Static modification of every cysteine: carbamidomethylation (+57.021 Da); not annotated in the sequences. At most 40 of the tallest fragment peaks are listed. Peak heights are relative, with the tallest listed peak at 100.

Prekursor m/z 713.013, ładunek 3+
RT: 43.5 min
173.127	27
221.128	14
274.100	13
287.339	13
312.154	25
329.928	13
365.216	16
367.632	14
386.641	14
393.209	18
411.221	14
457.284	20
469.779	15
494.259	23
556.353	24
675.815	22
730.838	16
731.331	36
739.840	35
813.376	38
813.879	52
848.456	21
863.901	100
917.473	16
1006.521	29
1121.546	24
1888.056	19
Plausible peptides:
- (pyro)-QVTVTFQNDDGTYEVGRPK [near certain]
Modifications: cyclisation to pyroglutamate on the N-terminus; Chemical formula: C93H141N25O33; Theoretical neutral mass: 2136.0124 Da; Share of listed intensity explained: 76%; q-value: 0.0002; Neutral mass: 2136.017 Da; Order not shown by the fragments: Q1-T3, N8-D9, G11-T12, Y13-E14, G16-K19
Peaks accounted for:
173.127	27 unknown
221.128	14 unknown
274.100	13 int DGT
287.339	13 unknown
312.154	25 b3
329.928	13 unknown
365.216	16 unknown
367.632	14 unknown
386.641	14 unknown
393.209	18 b4-H2O
411.221	14 b4
457.284	20 y4
469.779	15 unknown
494.259	23 b5-H2O
556.353	24 y5
675.815	22 y12++
730.838	16 y13-H2O++
731.331	36 y13-NH3++
739.840	35 y13++
813.376	38 y14++
813.879	52 y14++ isotope
848.456	21 y7
863.901	100 y15++
917.473	16 unknown
1006.521	29 y9
1121.546	24 y10
1888.056	19 unknown

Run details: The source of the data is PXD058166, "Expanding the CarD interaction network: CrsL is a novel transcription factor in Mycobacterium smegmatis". Sampled organism(s): Mycolicibacterium smegmatis. Recorded for this sample: material: cells; genotype: CarD-FLAG; treatment: anhydrotetracycline induction; dose: 1 ng/mL anhydrotetracycline; time: stationary phase (24 h); medium: Middlebrook 7H9 with 0.2% glycerol and 0.05% Tween 80; extract: anti-FLAG immunoprecipitation eluate. Cleaved with trypsin. Which instrument and fragmentation? Orbitrap Fusion Lumos and HCD.